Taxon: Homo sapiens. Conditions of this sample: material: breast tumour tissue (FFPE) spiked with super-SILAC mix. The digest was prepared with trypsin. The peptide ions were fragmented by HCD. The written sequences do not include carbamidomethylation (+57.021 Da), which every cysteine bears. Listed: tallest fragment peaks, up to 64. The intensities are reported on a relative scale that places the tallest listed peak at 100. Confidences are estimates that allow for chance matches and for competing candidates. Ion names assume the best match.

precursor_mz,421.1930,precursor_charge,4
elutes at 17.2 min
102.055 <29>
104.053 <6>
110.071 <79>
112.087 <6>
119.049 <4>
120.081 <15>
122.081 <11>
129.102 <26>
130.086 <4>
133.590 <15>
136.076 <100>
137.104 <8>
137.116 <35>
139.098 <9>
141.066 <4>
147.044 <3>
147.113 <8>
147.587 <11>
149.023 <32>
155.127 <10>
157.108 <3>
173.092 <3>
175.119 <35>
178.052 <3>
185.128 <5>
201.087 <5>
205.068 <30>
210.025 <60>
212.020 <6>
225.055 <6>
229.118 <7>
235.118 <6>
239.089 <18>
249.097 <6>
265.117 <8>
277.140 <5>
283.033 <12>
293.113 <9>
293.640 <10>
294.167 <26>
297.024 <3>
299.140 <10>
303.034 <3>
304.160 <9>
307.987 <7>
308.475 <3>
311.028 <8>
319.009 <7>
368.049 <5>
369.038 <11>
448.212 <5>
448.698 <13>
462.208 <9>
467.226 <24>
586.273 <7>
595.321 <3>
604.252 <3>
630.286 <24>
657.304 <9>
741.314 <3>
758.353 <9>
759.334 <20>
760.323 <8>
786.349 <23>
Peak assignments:
- y1 +R, 175.119
- y2 +E, 304.160
- y3 +Y, 467.226
- y4 +Y, 630.286
- y5 +E, 759.334
- y6^2 +H, 448.698
- b2 +RH, 294.167
- b2^2, 147.587
- b3^2 +Y, 229.118
- b4 +E, 586.273
- b4^2, 293.640
- b5 +A, 657.304
- b6 +E, 786.349
- b7^2 +H, 462.208
- b7^3, 308.475
- y1-18, 157.108
- y5-18, 741.314
- y9-18^2, 604.252
- b2-17, 277.140
- a6, 758.353
- internal EA-28, 173.092
- internal EA, 201.087
- internal YE-28, 265.117
- internal YE, 293.113
- imm(E), 102.055
- imm(H), 110.071
- imm(R-17), 112.087
- imm(Y), 136.076
Candidates, best first:
1. RHYEAEHEYYER (prob. 99%)
PTMs: none | Chemical formula: C74H100N22O24 | Theoretical neutral mass: 1680.7281 Da | Bonds covered: 10 of 11 | Protein's organism: Homo sapiens | Measured neutral mass: 1680.743 Da